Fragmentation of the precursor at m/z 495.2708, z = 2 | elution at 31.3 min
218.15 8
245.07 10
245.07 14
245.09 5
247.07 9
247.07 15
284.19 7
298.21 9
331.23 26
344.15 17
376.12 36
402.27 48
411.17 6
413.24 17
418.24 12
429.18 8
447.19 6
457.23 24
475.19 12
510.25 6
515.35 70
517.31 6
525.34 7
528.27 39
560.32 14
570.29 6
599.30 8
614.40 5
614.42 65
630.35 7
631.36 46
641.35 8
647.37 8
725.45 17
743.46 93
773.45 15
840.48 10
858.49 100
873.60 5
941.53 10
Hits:
#1 MDEVIAIAK (0.99)
Elemental formula: C43H76N10O14S | Precursor mass error: +0.7 ppm | Matched intensity: 70% | Bonds covered: 7 of 8 | Source protein: Aldehyde dehydrogenase (CCNA_00424, A0A0H3C6U9) | Protein positions: 292-300 | Species: Caulobacter vibrioides | Observed mass: 988.527 Da | Order not fixed by the main ion series: A8-K9
Assignments: y2 = 218.15, int DE = 245.07, b2 = 247.07, int VIA = 284.19, int IAI = 298.21, y3 = 331.23, int DEV = 344.15, b3 = 376.12, y4 = 402.27, int EVIA = 413.24, int DEVI = 457.23, b4 = 475.19, y5 = 515.35, y6 = 614.42, y7-H2O = 725.45, y7 = 743.46, y8-H2O = 840.48, y8 = 858.49

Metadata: The sample originates from Caulobacter vibrioides NA1000. Sample details: strain: NA1000; medium: PYE. The sample was digested using trypsin. Instrument | timsTOF Pro.